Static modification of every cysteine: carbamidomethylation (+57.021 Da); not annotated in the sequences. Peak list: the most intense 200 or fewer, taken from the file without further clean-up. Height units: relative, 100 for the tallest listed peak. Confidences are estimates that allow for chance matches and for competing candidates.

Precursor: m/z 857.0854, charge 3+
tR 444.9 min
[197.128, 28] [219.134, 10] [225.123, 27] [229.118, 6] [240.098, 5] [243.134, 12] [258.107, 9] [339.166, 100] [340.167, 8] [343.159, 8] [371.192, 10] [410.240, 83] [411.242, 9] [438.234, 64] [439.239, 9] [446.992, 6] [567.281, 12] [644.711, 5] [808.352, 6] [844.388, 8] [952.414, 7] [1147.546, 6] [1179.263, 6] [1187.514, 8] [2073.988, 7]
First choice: (-17.03)-QINVEPDGTGLSCSLAQNILEQLS, low, 60%
Neutral mass: 2568.234 Da
Matched peaks: 339.166 (b3), 410.240 (a4), 438.234 (b4), 197.128 (a2), 225.123 (b2), 567.281 (b5), 243.134 (LE internal), 219.134 (y2), 371.192 (LEQ internal), 411.242 (a4 iso1), 258.107 (EQ internal), 439.239 (b4 iso1), 343.159 (NVE internal), 340.167 (b3 iso1), 229.118 (VE internal), 240.098 (EQ-H2O internal)

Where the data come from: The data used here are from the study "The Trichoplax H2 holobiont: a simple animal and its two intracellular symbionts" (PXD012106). Taxonomy: Trichoplax sp. H2. Metaproteomics of whole Trichoplax H2 animals hosting two intracellular bacterial symbionts. Pooled samples of 10 or 30 individuals were analysed to characterise symbiont physiology. No experimental contrast between conditions is designed. Digestion enzyme: trypsin. Recorded with HCD fragmentation (instrument: Q Exactive).